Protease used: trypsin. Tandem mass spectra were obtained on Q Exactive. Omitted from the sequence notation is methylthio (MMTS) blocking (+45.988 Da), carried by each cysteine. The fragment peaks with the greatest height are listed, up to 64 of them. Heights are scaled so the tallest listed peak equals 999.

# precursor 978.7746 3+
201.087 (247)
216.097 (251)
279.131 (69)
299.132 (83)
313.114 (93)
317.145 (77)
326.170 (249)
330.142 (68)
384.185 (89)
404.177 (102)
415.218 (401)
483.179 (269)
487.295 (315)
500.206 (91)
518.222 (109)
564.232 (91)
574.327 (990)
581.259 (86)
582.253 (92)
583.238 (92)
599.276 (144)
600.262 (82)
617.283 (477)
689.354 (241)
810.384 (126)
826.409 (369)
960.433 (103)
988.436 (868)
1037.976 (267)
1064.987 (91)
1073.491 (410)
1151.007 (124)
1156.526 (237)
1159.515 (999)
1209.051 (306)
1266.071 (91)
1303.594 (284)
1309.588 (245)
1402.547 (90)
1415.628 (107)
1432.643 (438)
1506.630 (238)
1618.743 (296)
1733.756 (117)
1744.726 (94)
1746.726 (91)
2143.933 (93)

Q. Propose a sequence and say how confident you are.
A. TSQSNVGDAVGNADSVEFNSEHDSPSKR
P(correct): 0.99

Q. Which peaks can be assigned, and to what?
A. 487.295 -> y4+; 574.327 -> y5+ +S; 689.354 -> y6+ +D; 826.409 -> y7+ +H; 1156.526 -> y10+ +NSE; 1303.594 -> y11+ +F; 1432.643 -> y12+ +E; 1618.743 -> y14+ +SV; 1733.756 -> y15+ +D; 988.436 -> y18++ +GNA; 1037.976 -> y19++ +V; 1073.491 -> y20++ +A; 1159.515 -> y22++ +GD; 1209.051 -> y23++ +V; 1266.071 -> y24++ +N; 1309.588 -> y25++ +S; 317.145 -> b3+ +TSQ; 404.177 -> b4+ +S; 518.222 -> b5+ +N; 617.283 -> b6+ +V; 1415.628 -> y12-NH3+; 1064.987 -> y20-NH3++; 1151.007 -> y22-NH3++; 299.132 -> b3-H2O+; 500.206 -> b5-H2O+; 599.276 -> b6-H2O+; 600.262 -> b6-NH3+; 216.097 -> SQ internal; 330.142 -> QSN internal

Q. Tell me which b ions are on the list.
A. b3, b4, b5 and b6.